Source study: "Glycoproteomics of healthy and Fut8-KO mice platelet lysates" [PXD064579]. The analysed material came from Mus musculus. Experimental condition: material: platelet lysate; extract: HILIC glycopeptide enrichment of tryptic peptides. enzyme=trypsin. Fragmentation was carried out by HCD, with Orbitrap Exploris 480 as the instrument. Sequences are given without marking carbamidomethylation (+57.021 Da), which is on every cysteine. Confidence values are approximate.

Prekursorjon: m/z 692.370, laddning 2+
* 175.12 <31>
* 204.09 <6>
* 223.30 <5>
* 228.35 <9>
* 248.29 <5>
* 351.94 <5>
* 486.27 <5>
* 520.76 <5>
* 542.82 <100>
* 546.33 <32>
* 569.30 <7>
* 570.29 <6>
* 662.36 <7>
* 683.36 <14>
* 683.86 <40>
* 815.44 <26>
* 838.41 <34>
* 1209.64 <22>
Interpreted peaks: 175.12 (y1), 546.33 (y5), 815.44 (y8), 486.27 (y9^2), 542.82 (y10^2), 569.30 (b5), 838.41 (b8), 1209.64 (b12), 683.36 (precursor-18^2), 683.86 (precursor-17^2)
Top hit: PSDLRPGDVSGKR
How sure: probable, 90%
Alternative assignments: nothing close
Monoisotopic mass: 1382.7266 Da
Share of listed intensity explained: 87%
Order not fixed by the main ion series: P1-D3, P6-D8, V9-K12